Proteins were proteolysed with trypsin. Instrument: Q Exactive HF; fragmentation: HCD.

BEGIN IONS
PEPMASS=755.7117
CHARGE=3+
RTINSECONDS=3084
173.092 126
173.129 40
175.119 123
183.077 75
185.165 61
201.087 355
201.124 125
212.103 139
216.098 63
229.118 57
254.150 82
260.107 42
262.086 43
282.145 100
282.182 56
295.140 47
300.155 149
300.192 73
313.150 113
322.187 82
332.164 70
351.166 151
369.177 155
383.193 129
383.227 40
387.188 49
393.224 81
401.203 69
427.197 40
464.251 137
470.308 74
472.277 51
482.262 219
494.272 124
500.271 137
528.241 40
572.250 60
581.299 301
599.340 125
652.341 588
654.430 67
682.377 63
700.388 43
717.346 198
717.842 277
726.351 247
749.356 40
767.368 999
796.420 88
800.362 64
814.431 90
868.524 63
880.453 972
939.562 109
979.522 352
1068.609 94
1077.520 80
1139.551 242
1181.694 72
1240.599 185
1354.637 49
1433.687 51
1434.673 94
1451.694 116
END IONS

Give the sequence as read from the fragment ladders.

Neutral precursor mass: 2264.113 Da, from m/z 755.7117 at charge 3+.

Starting from water plus a proton (19.018), the y series reads from the C-terminus:
y1 175.119: +156.101 = R
y2 322.187: +147.068 = F
y3 393.224: +71.037 = A
y4 494.272: +101.048 = T
y5 581.299: +87.027 = S
y6 652.341: +71.042 = A
y7 767.368: +115.027 = D
y8 880.453: +113.085 = L/I
y9 979.522: +99.069 = V
y10 1139.551: +160.029 = C(+57.02)
y11 1240.599: +101.048 = T
y12 1354.637: +114.038 = N
y13 1451.694: +97.057 = P
Beyond the last y ion, up to the whole peptide (MH+): 813.43 = an unresolved gap

We read the b series from the N-terminus, starting from a proton (1.007):
b2 201.087: +200.080 = tentatively A + E, order unknown
b3 300.155: +99.068 = V
b4 387.188: +87.033 = S
b5 500.271: +113.083 = L/I
b6 599.340: +99.069 = V
b7 700.388: +101.048 = T
b8 814.431: +114.043 = N

From these steps alone: [gap 200.080]VSLVTNPNTC[+57.0215]VLDASTAFR. I and L are not distinguished.

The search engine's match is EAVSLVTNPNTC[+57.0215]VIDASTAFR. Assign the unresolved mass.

The gap of 200.080 is EA, calculated 200.080.
Total: 2264.111 Da calculated, 2264.113 Da from the precursor.

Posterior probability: 99%
Peak assignments:
175.119,y(1)
322.187,y(2)
393.224,y(3)
494.272,y(4)
581.299,y(5)
652.341,y(6)
767.368,y(7)
880.453,y(8)
979.522,y(9)
1139.551,y(10)
1240.599,y(11)
1354.637,y(12)
1451.694,y(13)
726.351,y(13)(2+)
201.087,b(2)
300.155,b(3)
387.188,b(4)
500.271,b(5)
599.340,b(6)
700.388,b(7)
814.431,b(8)
749.356,y(7)-18
1433.687,y(13)-18
1434.673,y(13)-17
717.346,y(13)-18(2+)
717.842,y(13)-17(2+)
183.077,b(2)-18
282.145,b(3)-18
369.177,b(4)-18
482.262,b(5)-18
682.377,b(7)-18
796.420,b(8)-18
173.092,a(2)
472.277,a(5)
173.129,SL-28 internal
201.124,SL internal
212.103,NP internal
216.098,TN internal
229.118,ID internal
260.107,C[+57.0215]V internal
262.086,TC[+57.0215] internal
282.182,VSL-18 internal
295.140,TNP-18 internal
300.192,VSL internal
313.150,TNP internal
427.197,TNPN internal
572.250,PNTC[+57.0215]V internal